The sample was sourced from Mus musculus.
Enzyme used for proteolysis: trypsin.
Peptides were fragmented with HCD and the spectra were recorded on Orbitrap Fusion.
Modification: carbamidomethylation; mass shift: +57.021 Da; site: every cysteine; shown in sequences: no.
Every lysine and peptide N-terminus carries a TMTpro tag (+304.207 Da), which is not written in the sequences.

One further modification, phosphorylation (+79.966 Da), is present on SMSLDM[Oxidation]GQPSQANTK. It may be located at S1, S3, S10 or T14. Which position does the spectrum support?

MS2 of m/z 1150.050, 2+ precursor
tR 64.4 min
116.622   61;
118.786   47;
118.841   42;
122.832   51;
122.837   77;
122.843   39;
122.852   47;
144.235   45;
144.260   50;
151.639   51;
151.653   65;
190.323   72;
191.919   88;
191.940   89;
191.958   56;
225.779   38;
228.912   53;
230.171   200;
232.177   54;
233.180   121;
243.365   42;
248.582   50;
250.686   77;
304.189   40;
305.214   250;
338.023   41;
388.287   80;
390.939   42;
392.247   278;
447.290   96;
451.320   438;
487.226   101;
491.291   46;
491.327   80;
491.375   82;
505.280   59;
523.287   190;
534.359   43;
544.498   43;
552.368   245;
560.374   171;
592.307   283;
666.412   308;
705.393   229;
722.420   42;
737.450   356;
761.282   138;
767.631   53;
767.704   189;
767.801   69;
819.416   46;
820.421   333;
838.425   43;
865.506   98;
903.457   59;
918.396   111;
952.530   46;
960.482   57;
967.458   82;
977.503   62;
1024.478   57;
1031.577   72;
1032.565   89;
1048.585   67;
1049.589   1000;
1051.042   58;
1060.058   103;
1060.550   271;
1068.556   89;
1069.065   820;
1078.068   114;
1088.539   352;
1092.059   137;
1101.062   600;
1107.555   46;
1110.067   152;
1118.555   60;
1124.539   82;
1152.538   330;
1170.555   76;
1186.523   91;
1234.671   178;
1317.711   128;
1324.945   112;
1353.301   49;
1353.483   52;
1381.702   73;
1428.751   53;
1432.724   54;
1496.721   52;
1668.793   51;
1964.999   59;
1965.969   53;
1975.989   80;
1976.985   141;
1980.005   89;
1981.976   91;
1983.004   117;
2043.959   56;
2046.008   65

Agreement with b(1)+ at 392.247 and b(2)+ at 523.287 is found for S3 but not for S1. Checked against b(5)+ at 918.396, y(7)+ at 1049.589 and y(9)+ at 1234.671: S3 fits, no fit for S10. Putting the modification on S3 matches y(3)+ at 666.412, y(4)+ at 737.450 and y(7)+ at 1049.589; putting it on T14 does not. The modification resides on S3; written in full, SMS[Phospho]LDM[Oxidation]GQPSQANTK.

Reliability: 99%
Ion assignments:
305.214 → cleaved tag
392.247 → b(1)+
451.320 → y(1)+
505.280 → b(2)-H2O+
523.287 → b(2)+
534.359 → y(2)-H2O+
552.368 → y(2)+
592.307 → b(3)-H3PO4+
666.412 → y(3)+
705.393 → b(4)-H3PO4+
737.450 → y(4)+
820.421 → b(5)-H3PO4+
865.506 → y(5)+
918.396 → b(5)+
952.530 → y(6)+
967.458 → b(6)-H3PO4+
1024.478 → b(7)-H3PO4+
1031.577 → y(7)-H2O+
1032.565 → y(7)-NH3+
1049.589 → y(7)+
1101.062 → precursor-H3PO4++
1152.538 → b(8)-H3PO4+
1234.671 → y(9)+
1317.711 → y(10)-CH4SO+
1381.702 → y(10)+
1496.721 → y(11)+